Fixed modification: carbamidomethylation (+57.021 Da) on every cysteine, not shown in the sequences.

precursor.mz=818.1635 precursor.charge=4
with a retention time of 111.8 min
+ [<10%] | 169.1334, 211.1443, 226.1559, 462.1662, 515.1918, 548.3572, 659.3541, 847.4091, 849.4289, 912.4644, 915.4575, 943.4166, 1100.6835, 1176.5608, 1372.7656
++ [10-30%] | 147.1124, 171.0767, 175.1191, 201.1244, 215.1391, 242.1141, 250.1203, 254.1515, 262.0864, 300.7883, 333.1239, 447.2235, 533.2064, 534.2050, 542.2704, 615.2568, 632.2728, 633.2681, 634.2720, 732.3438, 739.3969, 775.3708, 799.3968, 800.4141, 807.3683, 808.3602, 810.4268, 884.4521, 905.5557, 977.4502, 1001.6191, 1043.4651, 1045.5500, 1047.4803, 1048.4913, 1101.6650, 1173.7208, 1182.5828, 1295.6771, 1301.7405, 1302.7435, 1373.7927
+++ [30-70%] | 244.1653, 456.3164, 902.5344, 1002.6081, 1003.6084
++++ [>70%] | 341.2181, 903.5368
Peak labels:
ion	m/z
y1	175.1191
y4	548.3572
y7	915.4575
b7	799.3968
b8	912.4644
b11	1182.5828
b15(2+)	849.4289
y9-18(2+)	542.2704
ID: RVEELGDLAQAHIQHLSEAAGEDDHFLIR (tentative, 60%)

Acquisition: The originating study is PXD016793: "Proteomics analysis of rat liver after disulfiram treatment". Sample source (organism): Rattus norvegicus. Experimental condition: strain: Sprague-Dawley; material: liver; treatment: disulfiram; dose: 100 mg/kg body weight; medium: standard diet; time: 12 weeks. Digestion was done with trypsin. Spectra from Q Exactive, fragmentation method HCD.